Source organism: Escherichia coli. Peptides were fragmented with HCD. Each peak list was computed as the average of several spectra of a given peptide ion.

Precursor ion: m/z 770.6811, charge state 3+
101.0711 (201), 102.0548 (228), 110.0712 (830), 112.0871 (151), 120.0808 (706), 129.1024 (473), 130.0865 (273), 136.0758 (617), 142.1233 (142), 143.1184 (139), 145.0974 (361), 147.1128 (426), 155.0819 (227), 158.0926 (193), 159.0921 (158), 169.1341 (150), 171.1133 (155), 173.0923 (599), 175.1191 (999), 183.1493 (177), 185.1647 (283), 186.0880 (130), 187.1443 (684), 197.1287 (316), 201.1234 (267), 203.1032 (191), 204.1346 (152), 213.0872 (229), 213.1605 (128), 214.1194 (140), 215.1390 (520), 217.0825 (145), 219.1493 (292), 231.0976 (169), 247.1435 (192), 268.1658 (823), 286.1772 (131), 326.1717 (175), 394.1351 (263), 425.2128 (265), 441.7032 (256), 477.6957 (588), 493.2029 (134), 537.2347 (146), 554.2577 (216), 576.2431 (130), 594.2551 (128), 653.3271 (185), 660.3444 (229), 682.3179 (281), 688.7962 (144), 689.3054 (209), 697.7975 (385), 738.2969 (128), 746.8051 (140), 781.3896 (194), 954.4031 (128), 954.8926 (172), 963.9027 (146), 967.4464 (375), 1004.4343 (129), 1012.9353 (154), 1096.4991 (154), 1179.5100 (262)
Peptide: ATIVNAGSSDFLEGEQVEYSR and a potassium ion in place of a proton (+37.956 Da), position not fixed by the fragments, probability 99%
Protein: DNA-directed RNA polymerase subunit beta' (rpoC, P0A8T7) | Organism: Escherichia coli
Peak labels: 101.0711 [imm. Q], 102.0548 [imm. E], 112.0871 [imm. R-NH3], 120.0808 [imm. F], 136.0758 [imm. Y], 145.0974 [a2], 155.0819 [b2-H2O], 158.0926 [y1-NH3], 173.0923 [b2], 175.1191 [y1], 268.1658 [b3-H2O], 286.1772 [b3], 425.2128 [y3], 537.2347 [y4-NH3], 554.2577 [y4], 653.3271 [y5], 746.8051 [y12-NH3++], 781.3896 [y6], 954.4031 [b10], 954.8926 [y17-NH3++], 967.4464 [y8], 1004.4343 [y18-NH3++], 1012.9353 [y18++], 1096.4991 [y9]